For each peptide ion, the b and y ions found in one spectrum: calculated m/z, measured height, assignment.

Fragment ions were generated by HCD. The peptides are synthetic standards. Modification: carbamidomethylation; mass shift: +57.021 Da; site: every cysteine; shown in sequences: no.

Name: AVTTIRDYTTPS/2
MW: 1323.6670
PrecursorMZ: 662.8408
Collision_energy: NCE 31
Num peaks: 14
171.11 8 b2
203.10 100 y2
272.16 2 b3
304.15 7 y3
373.21 1 b4
642.39 1 b6
757.42 2 b7
839.39 3 y7
920.48 3 b8
952.47 5 y8
1021.53 7 b9
1053.52 3 y9
1122.58 36 b10
1154.57 9 y10

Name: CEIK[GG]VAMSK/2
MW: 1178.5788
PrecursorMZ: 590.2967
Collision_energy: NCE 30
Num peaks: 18
147.11 22 y1
234.14 62 y2
290.08 100 b2
365.19 35 y3
389.22 3 y6++
403.16 27 b3
436.22 64 y4
445.76 24 y7++
510.28 2 y8++
535.29 66 y5
645.30 10 b4
744.37 12 b5
777.43 76 y6
815.41 10 b6
890.51 75 y7
946.45 8 b7
1019.56 11 y8
1033.48 4 b8

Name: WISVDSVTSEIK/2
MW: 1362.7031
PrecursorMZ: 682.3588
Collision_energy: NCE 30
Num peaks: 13
147.11 5 y1
260.20 4 y2
300.17 22 b2
387.20 7 b3
389.24 2 y3
476.27 5 y4
577.32 10 y5
676.39 5 y6
763.42 11 y7
878.45 20 y8
977.51 13 y9
1064.55 100 y10
1177.63 10 y11